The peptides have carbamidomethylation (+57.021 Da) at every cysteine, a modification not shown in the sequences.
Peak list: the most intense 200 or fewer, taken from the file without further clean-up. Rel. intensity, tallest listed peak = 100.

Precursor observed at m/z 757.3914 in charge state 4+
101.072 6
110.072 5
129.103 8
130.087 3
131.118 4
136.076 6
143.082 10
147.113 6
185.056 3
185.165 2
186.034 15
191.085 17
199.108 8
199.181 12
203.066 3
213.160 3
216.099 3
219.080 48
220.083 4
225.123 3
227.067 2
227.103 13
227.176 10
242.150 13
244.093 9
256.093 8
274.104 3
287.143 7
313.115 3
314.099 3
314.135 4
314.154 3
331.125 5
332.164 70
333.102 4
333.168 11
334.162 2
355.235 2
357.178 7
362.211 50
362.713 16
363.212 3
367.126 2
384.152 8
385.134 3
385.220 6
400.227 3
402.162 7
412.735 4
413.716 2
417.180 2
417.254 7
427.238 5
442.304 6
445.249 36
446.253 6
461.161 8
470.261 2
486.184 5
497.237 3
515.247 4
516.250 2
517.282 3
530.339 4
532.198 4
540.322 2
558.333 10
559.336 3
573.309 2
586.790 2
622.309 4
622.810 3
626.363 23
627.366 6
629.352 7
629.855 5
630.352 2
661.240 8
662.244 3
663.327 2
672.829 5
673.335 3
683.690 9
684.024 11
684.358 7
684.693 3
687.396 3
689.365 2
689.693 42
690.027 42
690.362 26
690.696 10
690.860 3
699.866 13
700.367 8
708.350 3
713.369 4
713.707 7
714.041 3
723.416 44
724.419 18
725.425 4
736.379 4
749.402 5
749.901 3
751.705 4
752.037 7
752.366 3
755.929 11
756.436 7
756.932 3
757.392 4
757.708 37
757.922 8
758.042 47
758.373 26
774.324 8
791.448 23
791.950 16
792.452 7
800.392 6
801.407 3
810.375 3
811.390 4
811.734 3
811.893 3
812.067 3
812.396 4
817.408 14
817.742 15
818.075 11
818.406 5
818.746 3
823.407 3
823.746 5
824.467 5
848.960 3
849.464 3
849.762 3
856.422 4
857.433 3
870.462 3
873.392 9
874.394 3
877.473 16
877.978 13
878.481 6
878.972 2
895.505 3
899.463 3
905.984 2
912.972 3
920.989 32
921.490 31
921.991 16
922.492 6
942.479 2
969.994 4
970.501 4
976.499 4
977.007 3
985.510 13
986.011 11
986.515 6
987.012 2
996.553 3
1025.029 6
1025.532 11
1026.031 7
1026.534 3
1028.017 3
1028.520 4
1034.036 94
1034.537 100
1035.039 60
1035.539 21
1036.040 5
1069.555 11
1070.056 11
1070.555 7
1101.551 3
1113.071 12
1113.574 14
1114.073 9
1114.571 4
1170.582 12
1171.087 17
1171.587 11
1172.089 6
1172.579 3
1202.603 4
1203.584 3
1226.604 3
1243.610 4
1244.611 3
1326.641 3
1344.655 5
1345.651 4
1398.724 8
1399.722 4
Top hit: SMIILQDSAPESGDAPRPPPAATPPERPK at M+1
Match probability: 90%
Competing matches: nothing close
Elemental formula: C131H213N37O43S | Share of listed intensity explained: 70% | Species: Homo sapiens | Residues the ladder does not order: S1-M2, A15-R17, P18-A21, P25-P28
Peak identities:
101.072,imm. Q
129.103,y1-18
130.087,y1-17
143.082,internal AA
147.113,y1
185.056,internal DS-18
191.085,a2
199.108,internal TP
199.181,internal II-28
203.066,internal DS
216.099,internal QD-28
219.080,b2
220.083,b2 isotope
227.103,internal PE
227.176,internal II
242.150,internal LQ
244.093,internal QD
256.093,internal DSA-18
274.104,internal DSA
313.115,internal QDS-18
314.135,internal PES
314.154,b3-18
331.125,internal QDS
332.164,b3
333.168,b3 isotope
355.235,internal ILQ
357.178,internal LQD
362.211,y6^2+
362.713,y6^2+ isotope
363.212,y6^2+ 2nd isotope
402.162,internal QDSA
412.735,y7^2+
417.254,a4
427.238,b4-18
445.249,b4
446.253,b4 isotope
470.261,internal ILQD
486.184,internal PESGD
530.339,a5
540.322,b5-18
558.333,b5
559.336,b5 isotope
626.363,y5
627.366,y5 isotope
629.352,y12^2+
629.855,y12^2+ isotope
630.352,y12^2+ 2nd isotope
689.693,y20^3+
690.027,y20^3+ isotope
690.362,y20^3+ 2nd isotope
690.696,y20^3+ 3rd isotope
713.369,y21^3+
713.707,y21^3+ isotope
714.041,y21^3+ 2nd isotope
723.416,y6
724.419,y6 isotope
725.425,y6 2nd isotope
791.448,y15^2+
791.950,y15^2+ isotope
792.452,y15^2+ 2nd isotope
823.407,y24^3+
823.746,y24^3+ isotope
824.467,y7
848.960,y16^2+
849.464,y16^2+ isotope
877.473,y17^2+
877.978,y17^2+ isotope
878.481,y17^2+ 2nd isotope
895.505,y8
920.989,y18^2+
921.490,y18^2+ isotope
921.991,y18^2+ 2nd isotope
922.492,y18^2+ 3rd isotope
976.499,y19-18^2+
977.007,y19-18^2+ isotope
985.510,y19^2+
986.011,y19^2+ isotope
986.515,y19^2+ 2nd isotope
987.012,y19^2+ 3rd isotope
1025.029,y20-18^2+
1025.532,y20-17^2+
1026.031,y20-17^2+ isotope
1026.534,y20-17^2+ 2nd isotope
1034.036,y20^2+
1034.537,y20^2+ isotope
1035.039,y20^2+ 2nd isotope
1035.539,y20^2+ 3rd isotope
1069.555,y21^2+
1070.056,y21^2+ isotope
1070.555,y21^2+ 2nd isotope
1101.551,b22^2+
1113.071,y22^2+
1113.574,y22^2+ isotope
1114.073,y22^2+ 2nd isotope
1114.571,y22^2+ 3rd isotope
1170.582,y23^2+
1171.087,y23^2+ isotope
1171.587,y23^2+ 2nd isotope
1172.089,y23^2+ 3rd isotope

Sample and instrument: Source species: Homo sapiens. Sample details: material: kidney tissue; method: LC-MS/MS, Q Exactive HF. For digestion, trypsin was used. Fragmentation mode: HCD.